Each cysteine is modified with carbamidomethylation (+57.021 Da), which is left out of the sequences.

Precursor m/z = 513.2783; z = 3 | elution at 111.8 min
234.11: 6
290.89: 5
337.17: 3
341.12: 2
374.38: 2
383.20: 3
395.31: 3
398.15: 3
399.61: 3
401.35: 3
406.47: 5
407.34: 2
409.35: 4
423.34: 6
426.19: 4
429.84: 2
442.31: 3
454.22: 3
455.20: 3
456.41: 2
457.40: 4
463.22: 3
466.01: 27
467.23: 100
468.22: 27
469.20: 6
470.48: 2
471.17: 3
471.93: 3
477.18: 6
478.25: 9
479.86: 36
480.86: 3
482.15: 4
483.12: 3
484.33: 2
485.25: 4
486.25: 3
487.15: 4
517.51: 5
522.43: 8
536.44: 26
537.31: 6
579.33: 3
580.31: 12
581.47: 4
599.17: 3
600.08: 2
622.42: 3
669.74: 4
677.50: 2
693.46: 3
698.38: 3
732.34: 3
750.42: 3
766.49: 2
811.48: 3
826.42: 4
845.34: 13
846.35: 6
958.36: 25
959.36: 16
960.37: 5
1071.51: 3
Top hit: DNHFAIFIIPQGR(+10)
P(correct): 99%
Other candidates: nothing close
Mods: a heavy SILAC label on R13; Formula: C65[13C]6H106N16[15N]4O18; Precursor mass error: +3.5 ppm; Share of listed intensity explained: 59%; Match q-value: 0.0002; Protein match: eEF1A lysine and N-terminal methyltransferase (METTL13, Q8N6R0); Location: 297-309; Taxon: Homo sapiens; Neutral mass: 1536.813 Da; Stretches of unproven order: D1-I6, P10-G12
Matched peaks: 423.34 b7++, 467.23 y4+, 468.22 y4+ 13C, 479.86 b8++, 536.44 b9++, 580.31 y5+, 581.47 y5+ 13C, 677.50 b12++, 693.46 y6+, 698.38 b6+, 845.34 b7+, 846.35 b7+ 13C, 958.36 b8+, 959.36 b8+ 13C, 1071.51 b9+

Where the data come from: The sample originates from Homo sapiens. The study identifies interaction partners of the retromer-associated sorting nexin SNX3 in human cells to understand how SNX3-retromer sorts the Wnt chaperone Wntless. GFP, GFP-SNX3 and GFP-SNX12 expressing RPE-1 cells were SILAC-labelled, immunoisolated with GFP traps, pooled and analysed together in one multiplexed LC-MS/MS dataset. Sample conditions: strain: RPE-1; material: cell lysate; extract: GFP nanotrap immunoprecipitation; silac channels: GFP (light), GFP-SNX3 (medium), GFP-SNX12 (heavy). Proteolytic enzyme: trypsin. MS/MS on LTQ Orbitrap Velos, fragmentation by CID. Low-resolution MS/MS; allow 0.5 m/z on fragment masses.